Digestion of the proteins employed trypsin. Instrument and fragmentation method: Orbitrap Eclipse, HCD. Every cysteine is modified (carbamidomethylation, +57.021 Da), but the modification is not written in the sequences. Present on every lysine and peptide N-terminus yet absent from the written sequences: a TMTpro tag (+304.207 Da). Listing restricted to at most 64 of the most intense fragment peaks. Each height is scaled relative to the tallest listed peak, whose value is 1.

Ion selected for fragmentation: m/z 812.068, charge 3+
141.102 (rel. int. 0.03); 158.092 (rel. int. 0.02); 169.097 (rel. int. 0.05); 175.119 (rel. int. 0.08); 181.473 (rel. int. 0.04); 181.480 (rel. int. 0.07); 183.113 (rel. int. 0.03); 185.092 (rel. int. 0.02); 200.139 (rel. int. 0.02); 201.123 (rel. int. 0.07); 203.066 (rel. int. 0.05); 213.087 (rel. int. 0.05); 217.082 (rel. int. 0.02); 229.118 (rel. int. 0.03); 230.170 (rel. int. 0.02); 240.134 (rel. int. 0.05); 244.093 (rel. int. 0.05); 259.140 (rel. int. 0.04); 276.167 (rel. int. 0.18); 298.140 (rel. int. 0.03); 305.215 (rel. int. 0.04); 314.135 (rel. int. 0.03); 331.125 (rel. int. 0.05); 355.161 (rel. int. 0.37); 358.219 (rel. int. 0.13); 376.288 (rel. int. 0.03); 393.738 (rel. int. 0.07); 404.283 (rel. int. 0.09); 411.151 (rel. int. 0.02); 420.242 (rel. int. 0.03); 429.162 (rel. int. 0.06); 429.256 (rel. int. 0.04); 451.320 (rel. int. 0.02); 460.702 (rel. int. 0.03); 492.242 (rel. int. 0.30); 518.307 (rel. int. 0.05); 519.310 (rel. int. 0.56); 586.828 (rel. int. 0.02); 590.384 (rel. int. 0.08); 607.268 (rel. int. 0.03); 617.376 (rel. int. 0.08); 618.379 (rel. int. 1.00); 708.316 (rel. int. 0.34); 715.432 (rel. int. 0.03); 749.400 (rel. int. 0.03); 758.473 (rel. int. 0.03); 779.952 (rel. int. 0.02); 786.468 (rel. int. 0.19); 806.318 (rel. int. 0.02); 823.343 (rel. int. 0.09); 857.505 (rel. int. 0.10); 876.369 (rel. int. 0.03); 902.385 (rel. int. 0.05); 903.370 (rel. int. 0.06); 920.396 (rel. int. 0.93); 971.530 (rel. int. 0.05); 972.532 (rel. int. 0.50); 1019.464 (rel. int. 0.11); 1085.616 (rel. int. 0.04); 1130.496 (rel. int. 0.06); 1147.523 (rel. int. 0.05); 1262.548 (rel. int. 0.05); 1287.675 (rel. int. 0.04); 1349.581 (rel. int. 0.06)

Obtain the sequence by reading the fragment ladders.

From precursor m/z 812.068 and charge 3+, the neutral mass comes to 2433.182 Da.

From a start of water plus a proton (19.018), the y ions read from the C-terminal end:
y1 175.119: +156.101 = R
y2 276.167: +101.048 = T
y4 492.242: +216.075 = perhaps D + T, or E + S (order unknown)
y5 607.268: +115.026 = D
y6 708.316: +101.048 = T
y7 823.343: +115.027 = D
y8 920.396: +97.053 = P
y9 1019.464: +99.068 = V
y10 1147.523: +128.059 = Q
y11 1262.548: +115.025 = D
y12 1349.581: +87.033 = S
What remains between the final y ion and the whole peptide (MH+)? 1084.61 = an unresolved gap

b-ion ladder, read starting at the N-terminus, from a single proton (1.007):
b1 404.283: +403.276 = V with the terminal +304.21
b2 519.310: +115.027 = D
b3 618.379: +99.069 = V
b4 715.432: +97.053 = P
b5 786.468: +71.036 = A
b6 857.505: +71.037 = A
b7 972.532: +115.027 = D
b8 1085.616: +113.084 = L/I
b10 1287.675: +202.059 = perhaps A + M, or D + S (order unknown)

These singly charged ions give only part of the sequence: VDVPAADLSDQVPDTD<216.075>TR. Leu and Ile weigh the same, so both are written L.

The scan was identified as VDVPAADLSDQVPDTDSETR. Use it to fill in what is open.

216.075 Da is SE, whose residues add up to 216.075.
Total: 2433.183 Da calculated, 2433.182 Da from the precursor.

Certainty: 0.99
What each peak is:
| m/z | ion |
|---|---|
| 618.379 | b3 |
| 920.396 | y8 |
| 519.310 | b2 |
| 972.532 | b7 |
| 355.161 | internal PAAD |
| 708.316 | y6 |
| 492.242 | y4 |
| 786.468 | b5 |
| 276.167 | y2 |
| 1019.464 | y9 |
| 857.505 | b6 |
| 823.343 | y7 |
| 404.283 | b1 |
| 175.119 | y1 |
| 590.384 | a3 |
| 201.123 | internal LS |
| 1130.496 | y10-NH3 |
| 1349.581 | y12 |
| 903.370 | y8-NH3 |
| 429.162 | internal PDTD |
| 213.087 | internal PD |
| 203.066 | internal SD |
| 1262.548 | y11 |
| 169.097 | internal PA |
| 240.134 | internal PAA |
| 244.093 | internal DQ |
| 1147.523 | y10 |
| 902.385 | y8-H2O |
| 331.125 | internal SDQ |
| 1085.616 | b8 |
| 259.140 | y2-NH3 |
| 1287.675 | b10 |
| 305.215 | whole tag |
| 229.118 | internal DL |
| 376.288 | a1 |
| 141.102 | internal PA-CO |
| 314.135 | internal PDT |
| 607.268 | y5 |
| 183.113 | internal LS-H2O |
| 715.432 | b4 |
| 460.702 | y8++ |
| 758.473 | a5 |
| 185.092 | internal PD-CO |
| 217.082 | internal DT |
| 158.092 | y1-NH3 |
| 806.318 | y7-NH3 |